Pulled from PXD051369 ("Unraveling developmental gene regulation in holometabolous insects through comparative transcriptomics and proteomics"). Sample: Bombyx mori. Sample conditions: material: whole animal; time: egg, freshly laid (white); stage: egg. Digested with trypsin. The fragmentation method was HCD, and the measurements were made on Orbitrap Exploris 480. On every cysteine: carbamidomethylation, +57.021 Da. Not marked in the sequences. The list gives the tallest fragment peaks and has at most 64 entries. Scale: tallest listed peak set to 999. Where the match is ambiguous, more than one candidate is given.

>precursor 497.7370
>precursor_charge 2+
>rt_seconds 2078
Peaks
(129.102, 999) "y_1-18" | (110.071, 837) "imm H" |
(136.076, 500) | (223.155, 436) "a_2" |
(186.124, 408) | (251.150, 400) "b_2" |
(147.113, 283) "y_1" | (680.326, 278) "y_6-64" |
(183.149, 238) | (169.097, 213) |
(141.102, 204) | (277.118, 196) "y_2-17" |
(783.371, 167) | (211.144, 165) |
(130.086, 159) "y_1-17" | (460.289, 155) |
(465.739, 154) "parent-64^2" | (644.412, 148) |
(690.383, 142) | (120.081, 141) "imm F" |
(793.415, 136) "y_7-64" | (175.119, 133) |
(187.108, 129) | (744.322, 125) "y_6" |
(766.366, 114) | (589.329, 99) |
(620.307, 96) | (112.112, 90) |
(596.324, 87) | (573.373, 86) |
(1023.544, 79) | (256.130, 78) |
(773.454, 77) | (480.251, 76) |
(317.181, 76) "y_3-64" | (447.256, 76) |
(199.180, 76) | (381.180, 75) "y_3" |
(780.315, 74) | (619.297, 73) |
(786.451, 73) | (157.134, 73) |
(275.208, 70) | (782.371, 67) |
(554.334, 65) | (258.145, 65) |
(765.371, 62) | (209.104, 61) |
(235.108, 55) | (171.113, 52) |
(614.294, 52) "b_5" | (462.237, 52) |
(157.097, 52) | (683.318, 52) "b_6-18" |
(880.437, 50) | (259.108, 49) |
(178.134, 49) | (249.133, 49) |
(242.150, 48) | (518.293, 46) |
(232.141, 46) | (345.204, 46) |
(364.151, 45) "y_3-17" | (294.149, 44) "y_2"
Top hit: HLSFESM(ox)K (prob. 99%)
Chemical formula: C43H67N11O14S; Matched intensity: 48%; Bonds covered: 4 of 7; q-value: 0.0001; Neutral mass: 993.459 Da; Residues the ladder does not order: H1-L2, S3-E5